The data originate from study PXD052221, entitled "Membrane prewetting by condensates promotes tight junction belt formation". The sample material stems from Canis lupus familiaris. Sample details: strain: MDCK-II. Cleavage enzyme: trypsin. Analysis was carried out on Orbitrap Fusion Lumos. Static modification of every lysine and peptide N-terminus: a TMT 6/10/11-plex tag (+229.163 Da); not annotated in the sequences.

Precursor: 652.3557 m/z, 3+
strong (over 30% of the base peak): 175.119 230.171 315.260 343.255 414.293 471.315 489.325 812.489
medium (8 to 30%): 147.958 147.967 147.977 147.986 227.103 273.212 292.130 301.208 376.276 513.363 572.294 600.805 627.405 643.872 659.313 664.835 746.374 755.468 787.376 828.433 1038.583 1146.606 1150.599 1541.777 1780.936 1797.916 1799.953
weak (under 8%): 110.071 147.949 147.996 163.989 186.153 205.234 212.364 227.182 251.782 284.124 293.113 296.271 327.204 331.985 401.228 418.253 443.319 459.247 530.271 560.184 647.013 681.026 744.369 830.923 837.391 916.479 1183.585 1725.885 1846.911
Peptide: ALVNAGGPEIQEESRR [confident, 99%]
Modified residues: only the fixed ones
Calculated mass: 1954.0435 Da
Precursor error: +0.9 ppm
Matched intensity: 44%
Precursor neutral mass: 1954.045 Da
Ion assignments: 175.12 y1, 230.17 cleaved tag, 273.21 a1, 284.12 internal GPE, 301.21 b1, 327.20 internal LVN, 401.23 y3-NH3, 414.29 b2, 418.25 y3, 459.25 y7 2+, 513.36 b3, 530.27 y4-NH3, 572.29 y9 2+, 600.81 y10 2+, 627.41 b4, 659.31 y5-NH3, 664.84 y12 2+, 755.47 b6, 787.38 y6-NH3, 812.49 b7, 1038.58 b9, 1183.59 y10-NH3, 1541.78 y14, 1780.94 b15